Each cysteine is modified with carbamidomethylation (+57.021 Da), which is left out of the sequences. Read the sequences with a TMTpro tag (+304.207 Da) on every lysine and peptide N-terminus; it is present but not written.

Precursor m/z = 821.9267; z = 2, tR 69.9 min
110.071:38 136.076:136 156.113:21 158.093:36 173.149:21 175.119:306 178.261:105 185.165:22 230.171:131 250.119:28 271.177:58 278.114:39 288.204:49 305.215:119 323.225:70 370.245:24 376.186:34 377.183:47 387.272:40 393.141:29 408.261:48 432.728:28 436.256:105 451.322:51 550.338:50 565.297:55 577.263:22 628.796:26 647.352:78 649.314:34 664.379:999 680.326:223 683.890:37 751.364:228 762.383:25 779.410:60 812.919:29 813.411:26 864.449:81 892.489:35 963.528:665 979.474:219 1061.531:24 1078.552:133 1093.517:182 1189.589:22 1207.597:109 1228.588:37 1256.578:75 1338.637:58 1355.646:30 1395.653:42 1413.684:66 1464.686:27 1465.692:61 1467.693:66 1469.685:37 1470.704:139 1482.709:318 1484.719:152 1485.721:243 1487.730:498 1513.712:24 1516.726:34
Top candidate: MEDALDNYVIR (secure, 99%)
PTMs: only the fixed ones | Calculated mass: 1641.8357 Da | Precursor mass error: +1.9 ppm | Matched intensity: 65% | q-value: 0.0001 | Protein match: Propionyl-CoA carboxylase alpha chain, mitochondrial (Pcca, Q91ZA3) | Protein positions: 462-472 | Taxon: Mus musculus | Observed mass: 1641.839 Da | Residues the ladder does not order: none
Assigned peaks:
* 136.076 = Y immonium
* 158.093 = y1-NH3
* 175.119 = y1
* 250.119 = int. NY-CO
* 271.177 = y2-NH3
* 278.114 = int. NY
* 288.204 = y2
* 305.215 = intact tag
* 370.245 = y3-NH3
* 377.183 = int. NYV
* 387.272 = y3
* 393.141 = int. DNY
* 408.261 = a1
* 436.256 = b1
* 550.338 = y4
* 565.297 = b2
* 647.352 = y5-NH3
* 664.379 = y5
* 680.326 = b3
* 751.364 = b4
* 762.383 = y6-NH3
* 779.410 = y6
* 812.919 = precursor-H2O²⁺
* 813.411 = precursor-NH3²⁺
* 864.449 = b5
* 892.489 = y7
* 963.528 = y8
* 979.474 = b6
* 1061.531 = y9-NH3
* 1078.552 = y9
* 1093.517 = b7
* 1189.589 = y10-H2O
* 1207.597 = y10
* 1228.588 = a8
* 1256.578 = b8
* 1355.646 = b9

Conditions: Sample origin: Mus musculus. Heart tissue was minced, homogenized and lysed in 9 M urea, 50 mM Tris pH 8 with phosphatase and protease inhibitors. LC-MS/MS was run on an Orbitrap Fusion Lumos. Sample conditions: material: heart. Cleaved with trypsin. The mass spectrometer used was Orbitrap Fusion Lumos, with HCD as the fragmentation method.